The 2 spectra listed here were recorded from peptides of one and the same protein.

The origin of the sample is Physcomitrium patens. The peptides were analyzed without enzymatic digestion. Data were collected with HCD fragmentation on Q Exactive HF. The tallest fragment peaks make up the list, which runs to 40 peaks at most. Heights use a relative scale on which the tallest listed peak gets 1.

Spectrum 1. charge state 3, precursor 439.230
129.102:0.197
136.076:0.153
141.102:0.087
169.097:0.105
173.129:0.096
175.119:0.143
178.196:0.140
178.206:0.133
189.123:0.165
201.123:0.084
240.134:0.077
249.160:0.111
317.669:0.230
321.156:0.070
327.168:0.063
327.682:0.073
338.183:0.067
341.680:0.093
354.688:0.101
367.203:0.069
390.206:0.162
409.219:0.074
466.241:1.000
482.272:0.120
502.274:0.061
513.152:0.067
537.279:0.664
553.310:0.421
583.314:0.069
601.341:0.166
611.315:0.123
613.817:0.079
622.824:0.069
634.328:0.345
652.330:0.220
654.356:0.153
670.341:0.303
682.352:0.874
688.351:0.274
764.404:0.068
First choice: APRLDEPAGAYR - 99%
Interpreted peaks: 175.12 (y1) | 338.18 (y2) | 409.22 (y3) | 466.24 (y4) | 537.28 (y5) | 634.33 (y6) | 317.67 (y6(2+)) | 622.82 (y11(2+)) | 169.10 (b2) | 553.31 (b5) | 682.35 (b6) | 341.68 (b6(2+)) | 390.21 (b7(2+)) | 321.16 (y2-NH3) | 613.82 (y11-H2O(2+)) | 141.10 (a2) | 654.36 (a6) | 482.27 (internal-PRLD) | 611.32 (internal-PRLDE) | 136.08 (immonium Y)

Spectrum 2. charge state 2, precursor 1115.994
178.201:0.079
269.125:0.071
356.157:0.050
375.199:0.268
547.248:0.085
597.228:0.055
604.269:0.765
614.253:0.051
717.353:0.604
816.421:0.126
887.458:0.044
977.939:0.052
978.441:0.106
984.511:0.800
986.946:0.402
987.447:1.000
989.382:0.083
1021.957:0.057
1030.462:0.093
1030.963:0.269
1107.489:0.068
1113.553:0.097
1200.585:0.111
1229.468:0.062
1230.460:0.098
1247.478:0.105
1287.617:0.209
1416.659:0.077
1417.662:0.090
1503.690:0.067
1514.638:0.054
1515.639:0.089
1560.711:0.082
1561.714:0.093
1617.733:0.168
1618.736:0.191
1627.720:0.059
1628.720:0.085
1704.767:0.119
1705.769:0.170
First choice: GNSPGNSGGSESSEPAVIGGDARE - 99%
Interpreted peaks: 375.20 (y3) | 547.25 (y5) | 604.27 (y6) | 717.35 (y7) | 816.42 (y8) | 887.46 (y9) | 984.51 (y10) | 1113.55 (y11) | 1200.59 (y12) | 1287.62 (y13) | 1416.66 (y14) | 1503.69 (y15) | 1560.71 (y16) | 1617.73 (y17) | 1704.77 (y18) | 986.95 (y21(2+)) | 1030.46 (y22(2+)) | 356.16 (b4) | 614.25 (b7) | 1247.48 (b14) | 1514.64 (b17) | 1627.72 (b18) | 977.94 (y21-H2O(2+)) | 978.44 (y21-NH3(2+)) | 1021.96 (y22-NH3(2+)) | 597.23 (b7-NH3) | 1229.47 (b14-H2O) | 1230.46 (b14-NH3) | 1107.49 (p-NH3(2+)) | 269.13 (internal-PGN) | 1417.66 (y14+i) | 1515.64 (b17+i) | 1561.71 (y16+i) | 1618.74 (y17+i) | 1628.72 (b18+i) | 1705.77 (y18+i)

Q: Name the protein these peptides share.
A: Uncharacterized protein (LOC112274375, A0A2K1IRI1).

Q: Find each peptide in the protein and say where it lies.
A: APRLDEPAGAYR (141-152), GNSPGNSGGSESSEPAVIGGDARE (177-200).

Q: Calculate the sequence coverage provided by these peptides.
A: Coverage: 36 of 200 residues, 18%.